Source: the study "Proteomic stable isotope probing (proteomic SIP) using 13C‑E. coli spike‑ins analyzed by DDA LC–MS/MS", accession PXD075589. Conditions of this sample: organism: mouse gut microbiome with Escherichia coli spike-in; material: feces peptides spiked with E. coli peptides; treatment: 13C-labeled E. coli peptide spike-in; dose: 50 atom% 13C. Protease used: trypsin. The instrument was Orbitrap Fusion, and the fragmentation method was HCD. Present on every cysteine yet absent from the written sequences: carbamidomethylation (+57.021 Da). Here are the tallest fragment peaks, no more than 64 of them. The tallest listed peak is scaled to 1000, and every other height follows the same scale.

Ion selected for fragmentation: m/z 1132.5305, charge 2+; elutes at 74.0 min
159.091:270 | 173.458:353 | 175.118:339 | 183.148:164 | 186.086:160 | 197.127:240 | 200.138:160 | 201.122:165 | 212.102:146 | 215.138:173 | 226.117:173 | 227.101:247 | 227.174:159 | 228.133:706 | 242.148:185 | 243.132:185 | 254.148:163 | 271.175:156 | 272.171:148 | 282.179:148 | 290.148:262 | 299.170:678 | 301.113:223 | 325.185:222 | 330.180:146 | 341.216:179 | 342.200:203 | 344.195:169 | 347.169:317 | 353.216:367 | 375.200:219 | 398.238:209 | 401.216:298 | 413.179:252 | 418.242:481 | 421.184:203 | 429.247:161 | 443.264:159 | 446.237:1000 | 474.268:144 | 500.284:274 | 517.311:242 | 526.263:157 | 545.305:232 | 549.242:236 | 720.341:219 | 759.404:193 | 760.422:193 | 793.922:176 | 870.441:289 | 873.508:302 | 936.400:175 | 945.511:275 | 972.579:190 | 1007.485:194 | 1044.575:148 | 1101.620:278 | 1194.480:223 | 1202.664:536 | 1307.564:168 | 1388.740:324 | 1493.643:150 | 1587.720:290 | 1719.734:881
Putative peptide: GVAAFVPEWLEENCIQCNK
Confidence: 0.99
Could also be: n/a
Calculated monoisotopic mass: 2263.0402 Da
Precursor error: +2.8 ppm
Matched intensity: 42%
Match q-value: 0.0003
Residues the ladder does not order: G1-A3, P7-E8, N13-I15, C17-K19
Interpreted peaks:
159.091:270 "immonium W" | 173.458:353 "?" | 175.118:339 "?" | 183.148:164 "?" | 186.086:160 "?" | 197.127:240 "?" | 200.138:160 "a3" | 201.122:165 "?" | 212.102:146 "?" | 215.138:173 "?" | 226.117:173 "?" | 227.101:247 "?" | 227.174:159 "?" | 228.133:706 "b3" | 242.148:185 "VAA internal" | 243.132:185 "?" | 254.148:163 "?" | 271.175:156 "a4" | 272.171:148 "?" | 282.179:148 "?" | 290.148:262 "AAF internal" | 299.170:678 "b4" | 301.113:223 "?" | 325.185:222 "?" | 330.180:146 "?" | 341.216:179 "?" | 342.200:203 "?" | 344.195:169 "FVP internal" | 347.169:317 "?" | 353.216:367 "?" | 375.200:219 "?" | 398.238:209 "?" | 401.216:298 "?" | 413.179:252 "PEW internal" | 418.242:481 "a5" | 421.184:203 "y3" | 429.247:161 "?" | 443.264:159 "?" | 446.237:1000 "b5" | 474.268:144 "?" | 500.284:274 "?" | 517.311:242 "a6" | 526.263:157 "PEWL internal" | 545.305:232 "b6" | 549.242:236 "y4" | 720.341:219 "?" | 759.404:193 "?" | 760.422:193 "?" | 793.922:176 "?" | 870.441:289 "?" | 873.508:302 "?" | 936.400:175 "y7" | 945.511:275 "?" | 972.579:190 "?" | 1007.485:194 "?" | 1044.575:148 "?" | 1101.620:278 "?" | 1194.480:223 "y9" | 1202.664:536 "?" | 1307.564:168 "y10" | 1388.740:324 "?" | 1493.643:150 "y11" | 1587.720:290 "?" | 1719.734:881 "y13"